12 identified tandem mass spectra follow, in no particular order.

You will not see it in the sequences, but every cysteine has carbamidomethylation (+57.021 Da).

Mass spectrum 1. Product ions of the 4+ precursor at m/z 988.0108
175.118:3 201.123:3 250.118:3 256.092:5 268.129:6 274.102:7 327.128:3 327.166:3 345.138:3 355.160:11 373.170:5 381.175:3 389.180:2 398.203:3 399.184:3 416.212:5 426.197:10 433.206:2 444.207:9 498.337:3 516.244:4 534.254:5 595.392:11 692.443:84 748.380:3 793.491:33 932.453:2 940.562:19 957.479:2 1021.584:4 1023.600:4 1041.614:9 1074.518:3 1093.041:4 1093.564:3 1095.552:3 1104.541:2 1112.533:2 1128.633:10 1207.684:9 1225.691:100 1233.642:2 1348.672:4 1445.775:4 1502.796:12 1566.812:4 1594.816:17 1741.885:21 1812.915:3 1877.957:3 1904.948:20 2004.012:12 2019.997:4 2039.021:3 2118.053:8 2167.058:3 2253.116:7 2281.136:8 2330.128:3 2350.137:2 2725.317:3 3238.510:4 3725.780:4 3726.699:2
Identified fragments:
y1 175.118
y4 498.337
y5 595.392
y6 692.443
y7 793.491
y8 940.562
y9 1041.614
y10 1128.633
y11 1225.691
y13 1445.775
y14 1502.796
b3 274.102
b4 373.170
b5 444.207
b21^2+ 1093.041
y9-18 1023.600
y11-18 1207.684
b3-18 256.092
b4-18 355.160
b5-18 426.197
b20-18 2019.997
b21-18 2167.058
b22-18 2330.128
a5 416.212
int TV 201.123
int PSTF 433.206
int PSTFT 534.254
Call: GDTVAPGAEGLLNLRPDDFVFYVGGYPSTFTPPPLLR (fairly confident)
Molecular formula: C184H274N44O53 | Precursor mass error: +1.1 ppm | Matched intensity: 67% | Bonds covered: 15 of 36

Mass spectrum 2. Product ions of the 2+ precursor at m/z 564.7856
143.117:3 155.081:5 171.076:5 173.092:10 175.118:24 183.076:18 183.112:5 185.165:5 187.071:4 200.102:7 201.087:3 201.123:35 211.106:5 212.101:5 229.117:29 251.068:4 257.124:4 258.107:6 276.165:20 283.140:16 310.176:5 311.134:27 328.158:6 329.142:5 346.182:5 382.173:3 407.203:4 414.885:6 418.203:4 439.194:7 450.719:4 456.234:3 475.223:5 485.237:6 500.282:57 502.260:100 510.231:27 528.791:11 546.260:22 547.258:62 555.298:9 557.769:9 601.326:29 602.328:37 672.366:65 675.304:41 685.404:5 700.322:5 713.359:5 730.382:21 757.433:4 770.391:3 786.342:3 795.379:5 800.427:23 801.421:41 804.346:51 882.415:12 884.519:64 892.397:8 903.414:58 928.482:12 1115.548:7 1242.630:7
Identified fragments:
y1 175.118
y2 276.165
y4 502.260
y5 601.326
y6 672.366
y7 800.427
y9 928.482
b2 201.087
b3 258.107
b4 329.142
y4-17 485.237
y9-17^2+ 456.234
b2-18 183.076
b4-18 311.134
b5-18 439.194
b6-18 510.231
a2 173.092
int AGA 200.102
int GAQ 257.124
int AGAQ 328.158
Call: EAGAQAVPETR (confident)
Molecular formula: C46H77N15O18 | Precursor mass error: -0.4 ppm | Matched intensity: 36% | Bonds covered: 8 of 10

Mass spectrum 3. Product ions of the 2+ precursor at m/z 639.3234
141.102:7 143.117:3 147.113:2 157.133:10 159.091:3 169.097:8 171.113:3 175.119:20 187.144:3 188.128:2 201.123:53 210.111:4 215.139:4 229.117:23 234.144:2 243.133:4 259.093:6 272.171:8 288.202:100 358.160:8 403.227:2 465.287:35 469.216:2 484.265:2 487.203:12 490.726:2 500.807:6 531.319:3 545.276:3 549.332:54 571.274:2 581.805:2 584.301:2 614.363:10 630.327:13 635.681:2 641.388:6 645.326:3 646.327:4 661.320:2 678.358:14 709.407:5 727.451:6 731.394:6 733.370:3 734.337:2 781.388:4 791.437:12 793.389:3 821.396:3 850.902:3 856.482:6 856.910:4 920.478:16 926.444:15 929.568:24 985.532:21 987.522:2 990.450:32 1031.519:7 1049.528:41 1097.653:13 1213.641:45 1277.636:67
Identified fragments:
y1 175.119
y2 288.202
y3 403.227
y4 531.319
y5 678.358
y6 791.437
y7 920.478
y8 1049.528
y9^2+ 581.805
b2 229.117
b3 358.160
b4 487.203
b8 990.450
y5-64 614.363
y7-64 856.482
y8-64 985.532
y8-18 1031.519
b8-64 926.444
a2 201.123
p-18^2+ 630.327
p 1277.636
int IE-28 215.139
int IE 243.133
int EE 259.093
Call: DIEEIM(+15.99)KDIR (confident)
Molecular formula: C53H92N14O20S | Precursor mass error: -0.8 ppm | Matched intensity: 62% | Bonds covered: 9 of 9

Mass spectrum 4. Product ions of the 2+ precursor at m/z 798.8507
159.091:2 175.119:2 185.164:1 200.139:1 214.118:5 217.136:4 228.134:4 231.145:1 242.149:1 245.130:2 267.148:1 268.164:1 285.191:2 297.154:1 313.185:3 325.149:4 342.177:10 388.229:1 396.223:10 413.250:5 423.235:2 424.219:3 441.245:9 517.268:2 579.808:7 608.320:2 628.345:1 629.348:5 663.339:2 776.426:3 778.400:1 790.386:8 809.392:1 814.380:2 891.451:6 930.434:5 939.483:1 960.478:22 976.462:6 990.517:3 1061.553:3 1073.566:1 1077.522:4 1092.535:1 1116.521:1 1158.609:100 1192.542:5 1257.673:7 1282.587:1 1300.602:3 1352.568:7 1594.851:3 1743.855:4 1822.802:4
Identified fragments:
y1 175.119
y4 388.229
y5 517.268
y7 790.386
y8 976.462
y9 1077.522
y10 1192.542
y11 1352.568
b2 245.130
a2 217.136
imm W 159.091
Call: MLCDTWCIEAAAR (fairly confident)
Molecular formula: C66H105N19O21S3 | Precursor mass error: -1.6 ppm | Matched intensity: 14% | Bonds covered: 8 of 12

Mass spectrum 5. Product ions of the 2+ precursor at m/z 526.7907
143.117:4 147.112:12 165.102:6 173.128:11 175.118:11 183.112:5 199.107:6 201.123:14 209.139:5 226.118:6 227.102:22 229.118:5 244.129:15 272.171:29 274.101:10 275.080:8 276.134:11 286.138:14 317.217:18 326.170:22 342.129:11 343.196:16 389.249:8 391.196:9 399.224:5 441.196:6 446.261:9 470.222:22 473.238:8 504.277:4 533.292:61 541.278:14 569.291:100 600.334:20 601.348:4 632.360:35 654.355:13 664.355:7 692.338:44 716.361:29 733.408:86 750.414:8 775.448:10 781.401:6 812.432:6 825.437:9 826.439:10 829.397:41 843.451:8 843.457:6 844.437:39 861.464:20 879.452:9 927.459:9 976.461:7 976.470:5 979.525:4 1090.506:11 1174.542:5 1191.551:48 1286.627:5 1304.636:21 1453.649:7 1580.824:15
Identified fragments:
y1 175.118
y2 272.171
y6 654.355
b3 286.138
b4 399.224
b8 781.401
y7-17 750.414
Call: DGLLLGPDPR (fairly confident)
Molecular formula: C46H77N13O15 | Precursor mass error: +0.6 ppm | Matched intensity: 8% | Bonds covered: 4 of 9

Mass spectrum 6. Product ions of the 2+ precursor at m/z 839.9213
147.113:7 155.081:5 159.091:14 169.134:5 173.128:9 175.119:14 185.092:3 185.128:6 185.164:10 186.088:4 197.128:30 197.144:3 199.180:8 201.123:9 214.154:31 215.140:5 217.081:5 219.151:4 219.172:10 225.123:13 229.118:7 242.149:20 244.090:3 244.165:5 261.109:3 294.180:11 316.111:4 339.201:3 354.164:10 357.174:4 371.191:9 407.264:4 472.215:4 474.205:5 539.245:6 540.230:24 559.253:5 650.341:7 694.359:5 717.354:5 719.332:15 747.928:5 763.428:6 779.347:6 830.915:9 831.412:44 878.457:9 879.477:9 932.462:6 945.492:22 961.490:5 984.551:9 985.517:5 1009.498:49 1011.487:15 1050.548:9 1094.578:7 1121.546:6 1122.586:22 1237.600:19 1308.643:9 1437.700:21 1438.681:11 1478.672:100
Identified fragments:
y1 147.113
y2 294.180
y3 407.264
y5 650.341
y6 763.428
y7 878.457
y8 1009.498
y9 1122.586
y10 1237.600
y11 1308.643
y12 1437.700
b2 242.149
b3 371.191
b2-17 225.123
b3-17 354.164
b5-18 539.245
b5-17 540.230
b9-18 1011.487
a2 214.154
p-18^2+ 830.915
p-17^2+ 831.412
int DI-28 201.123
int DI 229.118
int NE 244.090
int EAD 316.111
int INE 357.174
Call: QLEADIMDINEIFK (confident)
Molecular formula: C74H119N17O25S | Precursor mass error: -0.2 ppm | Matched intensity: 49% | Bonds covered: 11 of 13

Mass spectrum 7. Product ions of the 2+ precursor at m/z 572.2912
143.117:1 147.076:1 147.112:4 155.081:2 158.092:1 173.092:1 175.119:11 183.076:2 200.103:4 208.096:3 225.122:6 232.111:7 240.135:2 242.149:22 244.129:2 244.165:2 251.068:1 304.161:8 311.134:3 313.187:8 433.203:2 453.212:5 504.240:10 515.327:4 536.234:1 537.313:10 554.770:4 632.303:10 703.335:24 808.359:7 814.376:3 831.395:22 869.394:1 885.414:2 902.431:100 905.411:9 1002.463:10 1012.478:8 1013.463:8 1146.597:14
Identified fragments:
y1 175.119
y2 304.161
y3 433.203
y4 504.240
y5 632.303
y6 703.335
y7 831.395
y8 902.431
b2 242.149
b3 313.187
y1-17 158.092
y9-18 1012.478
y9-17 1013.463
b2-17 225.122
int QA 200.103
Call: LQAQAQAEER (confident)
Molecular formula: C46H78N16O18 | Precursor mass error: -0.1 ppm | Matched intensity: 71% | Bonds covered: 8 of 9

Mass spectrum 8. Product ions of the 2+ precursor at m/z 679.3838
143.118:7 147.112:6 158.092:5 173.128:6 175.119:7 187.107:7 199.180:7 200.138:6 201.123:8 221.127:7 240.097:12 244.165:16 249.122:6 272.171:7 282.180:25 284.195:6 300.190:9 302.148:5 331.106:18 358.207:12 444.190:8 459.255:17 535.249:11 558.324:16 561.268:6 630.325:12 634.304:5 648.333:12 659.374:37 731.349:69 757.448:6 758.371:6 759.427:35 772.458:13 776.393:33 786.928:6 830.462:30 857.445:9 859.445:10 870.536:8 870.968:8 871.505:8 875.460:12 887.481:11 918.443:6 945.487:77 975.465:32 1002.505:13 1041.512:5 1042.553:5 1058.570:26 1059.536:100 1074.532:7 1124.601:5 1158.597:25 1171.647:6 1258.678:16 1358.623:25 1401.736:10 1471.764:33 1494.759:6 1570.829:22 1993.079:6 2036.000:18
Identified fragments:
y1 147.112
y7 759.427
y8 830.462
y9 945.487
y10 1058.570
y11 1171.647
y12 1258.678
b2 187.107
b3 300.190
b3-18 282.180
Call: VSIIDAPDISSLK (confident)
Molecular formula: C60H104N14O21 | Precursor mass error: +2.2 ppm | Matched intensity: 23% | Bonds covered: 7 of 12

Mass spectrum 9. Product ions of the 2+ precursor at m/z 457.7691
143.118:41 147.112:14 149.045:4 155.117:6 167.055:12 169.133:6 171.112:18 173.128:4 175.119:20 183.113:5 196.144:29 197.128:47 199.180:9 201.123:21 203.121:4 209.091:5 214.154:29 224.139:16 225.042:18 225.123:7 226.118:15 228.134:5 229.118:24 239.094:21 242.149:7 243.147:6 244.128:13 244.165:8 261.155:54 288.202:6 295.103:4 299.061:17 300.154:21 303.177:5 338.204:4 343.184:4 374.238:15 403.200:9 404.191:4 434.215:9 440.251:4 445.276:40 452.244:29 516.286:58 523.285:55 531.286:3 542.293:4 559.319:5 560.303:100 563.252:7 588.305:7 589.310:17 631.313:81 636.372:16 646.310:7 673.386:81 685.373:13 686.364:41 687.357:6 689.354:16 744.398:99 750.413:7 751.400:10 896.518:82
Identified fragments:
y1 147.112
y2 261.155
y3 374.238
y4 445.276
y5 560.303
y6 673.386
b2 242.149
y2-18 243.147
y2-17 244.128
y5-18 542.293
b2-18 224.139
b2-17 225.123
b3-17 338.204
b5-18 523.285
b6-18 636.372
b7-18 750.413
b7-17 751.400
a2 214.154
int IDA 300.154
Call: QIIDAINK (confident)
Molecular formula: C40H71N11O13 | Precursor mass error: +0.4 ppm | Matched intensity: 37% | Bonds covered: 6 of 7

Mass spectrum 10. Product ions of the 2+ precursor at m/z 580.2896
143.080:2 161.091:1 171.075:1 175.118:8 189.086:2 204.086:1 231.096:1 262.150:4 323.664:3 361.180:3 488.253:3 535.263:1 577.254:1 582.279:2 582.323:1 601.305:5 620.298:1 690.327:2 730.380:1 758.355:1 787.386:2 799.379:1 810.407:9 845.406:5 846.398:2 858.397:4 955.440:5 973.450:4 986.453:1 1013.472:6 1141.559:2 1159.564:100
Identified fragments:
y1 175.118
y3 361.180
y5 577.254
y6 690.327
y7 787.386
b7 799.379
p 1159.564
Call: SREPLTDADR (fairly confident)
Molecular formula: C46H78N16O19 | Precursor mass error: +1.5 ppm | Matched intensity: 62% | Bonds covered: 5 of 9

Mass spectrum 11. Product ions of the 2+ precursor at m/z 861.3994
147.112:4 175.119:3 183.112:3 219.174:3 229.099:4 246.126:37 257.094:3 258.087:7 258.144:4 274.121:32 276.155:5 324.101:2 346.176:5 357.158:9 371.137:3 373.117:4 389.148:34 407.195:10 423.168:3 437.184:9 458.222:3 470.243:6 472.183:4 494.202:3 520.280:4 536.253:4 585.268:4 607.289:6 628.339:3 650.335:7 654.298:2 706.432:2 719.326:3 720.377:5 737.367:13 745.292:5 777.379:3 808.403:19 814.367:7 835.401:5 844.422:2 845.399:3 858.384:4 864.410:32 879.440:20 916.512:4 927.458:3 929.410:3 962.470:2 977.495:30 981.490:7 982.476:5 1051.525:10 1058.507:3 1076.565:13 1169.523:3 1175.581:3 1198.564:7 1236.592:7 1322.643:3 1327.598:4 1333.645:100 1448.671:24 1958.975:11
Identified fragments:
y1 147.112
y2 276.155
y3 407.195
y4 520.280
y6 777.379
y7 864.410
y8 977.495
y9 1076.565
y10 1236.592
y11 1333.645
y12 1448.671
b2 274.121
b3 389.148
b6 745.292
b7 858.384
y2-18 258.144
b3-18 371.137
a2 246.126
int PCV 357.158
int DPC 373.117
int ISQE 458.222
int PCVI 470.243
int DPCV 472.183
Call: CLDPCVISQEIMEK (confident)
Molecular formula: C71H120N18O25S3 | Precursor mass error: +0.5 ppm | Matched intensity: 63% | Bonds covered: 11 of 13

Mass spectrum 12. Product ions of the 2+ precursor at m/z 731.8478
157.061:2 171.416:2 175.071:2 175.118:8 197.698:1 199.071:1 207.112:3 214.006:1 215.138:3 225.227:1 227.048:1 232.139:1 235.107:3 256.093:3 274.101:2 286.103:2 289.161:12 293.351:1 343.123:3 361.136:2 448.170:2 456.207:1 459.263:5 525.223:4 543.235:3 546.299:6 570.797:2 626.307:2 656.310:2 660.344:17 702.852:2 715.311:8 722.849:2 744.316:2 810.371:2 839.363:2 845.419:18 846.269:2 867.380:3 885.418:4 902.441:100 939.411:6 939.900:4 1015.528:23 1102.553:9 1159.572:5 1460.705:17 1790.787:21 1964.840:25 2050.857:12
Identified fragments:
y1 175.118
y2 232.139
y3 289.161
y5 459.263
y6 546.299
y7 660.344
y9 845.419
y10 902.441
y11 1015.528
y12 1102.553
y13 1159.572
b2 175.071
b4 361.136
b5 448.170
y10-17 885.418
b2-18 157.061
b3-18 286.103
b4-18 343.123
b6-18 543.235
p-18^2+ 722.849
int SEG-18 256.093
int SEG 274.101
Call: SSEGSLGGQNSGIGGR (confident)
Molecular formula: C56H95N21O25 | Precursor mass error: +0.2 ppm | Matched intensity: 63% | Bonds covered: 12 of 15

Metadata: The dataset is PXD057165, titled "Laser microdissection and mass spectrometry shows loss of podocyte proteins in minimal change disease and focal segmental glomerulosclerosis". Material from Homo sapiens was analysed. Observational proteomic study comparing podocyte proteins in laser-microdissected glomeruli from kidney biopsies of adults with minimal change disease and primary focal segmental glomerulosclerosis against membranous nephropathy (proteinuric control) and time-zero kidney transplant biopsies (nonproteinuric control). Each case was processed and analysed separately by label-free LC-MS/MS. Protease: trypsin. Measurements were performed with Q Exactive as the instrument.